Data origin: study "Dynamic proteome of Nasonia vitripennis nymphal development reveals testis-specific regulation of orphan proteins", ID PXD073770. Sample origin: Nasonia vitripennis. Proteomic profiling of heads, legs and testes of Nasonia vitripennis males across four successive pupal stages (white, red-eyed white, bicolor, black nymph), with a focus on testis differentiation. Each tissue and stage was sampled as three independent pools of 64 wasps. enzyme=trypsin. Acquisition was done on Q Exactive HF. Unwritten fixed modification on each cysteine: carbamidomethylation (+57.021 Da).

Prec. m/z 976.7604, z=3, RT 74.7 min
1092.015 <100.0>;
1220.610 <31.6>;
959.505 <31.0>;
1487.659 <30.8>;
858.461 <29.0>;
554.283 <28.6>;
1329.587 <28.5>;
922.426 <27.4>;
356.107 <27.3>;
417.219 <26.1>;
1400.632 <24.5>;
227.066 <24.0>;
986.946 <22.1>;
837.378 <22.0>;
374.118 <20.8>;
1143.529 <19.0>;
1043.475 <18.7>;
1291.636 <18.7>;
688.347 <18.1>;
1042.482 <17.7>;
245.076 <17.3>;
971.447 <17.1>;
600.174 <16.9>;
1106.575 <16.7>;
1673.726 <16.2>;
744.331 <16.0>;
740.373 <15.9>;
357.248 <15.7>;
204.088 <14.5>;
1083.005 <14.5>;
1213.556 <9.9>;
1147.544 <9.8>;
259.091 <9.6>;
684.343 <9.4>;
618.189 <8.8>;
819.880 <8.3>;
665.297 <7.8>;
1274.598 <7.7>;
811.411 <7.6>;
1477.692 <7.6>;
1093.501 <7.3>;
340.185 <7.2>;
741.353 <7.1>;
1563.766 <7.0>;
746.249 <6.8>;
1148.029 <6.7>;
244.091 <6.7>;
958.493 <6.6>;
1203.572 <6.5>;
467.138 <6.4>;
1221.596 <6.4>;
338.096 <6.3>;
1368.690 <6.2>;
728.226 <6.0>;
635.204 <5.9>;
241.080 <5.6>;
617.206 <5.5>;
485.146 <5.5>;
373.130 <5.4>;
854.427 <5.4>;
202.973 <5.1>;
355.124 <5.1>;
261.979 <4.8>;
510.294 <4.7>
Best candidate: EDEEDQPIEGLWSAGETACASVHGANR [0.99]
Mods: only the fixed ones
Calculated monoisotopic mass: 2927.2628 Da
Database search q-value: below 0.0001
Taxon: Nasonia vitripennis
Observed mass: 2927.259 Da
Order not fixed by the main ion series: E1-D2, G10-L11, G15-E16, S21-V22, G24-R27
Ions assigned: b2-H2O+ 227.066 | EE-H2O internal 241.080 | DQ internal 244.091 | b2+ 245.076 | EE internal 259.091 | PIE internal 340.185 | b3-H2O+ 356.107 | b3+ 374.118 | y4+ 417.219 | b4-H2O+ 485.146 | PIEGL internal 510.294 | y5+ 554.283 | b5-H2O+ 600.174 | b5+ 618.189 | y13++ 665.297 | b6-H2O+ 728.226 | y7+ 740.373 | y15++ 744.331 | b6+ 746.249 | y8+ 811.411 | y16++ 837.378 | y18++ 922.426 | y9+ 971.447 | y19++ 986.946 | y10+ 1042.482 | y20++ 1043.475 | y21-H2O++ 1083.005 | y21++ 1092.015 | y11+ 1143.529 | y22-NH3++ 1147.544 | y23++ 1213.556 | y13+ 1329.587 | y14+ 1400.632 | y15+ 1487.659 | y16+ 1673.726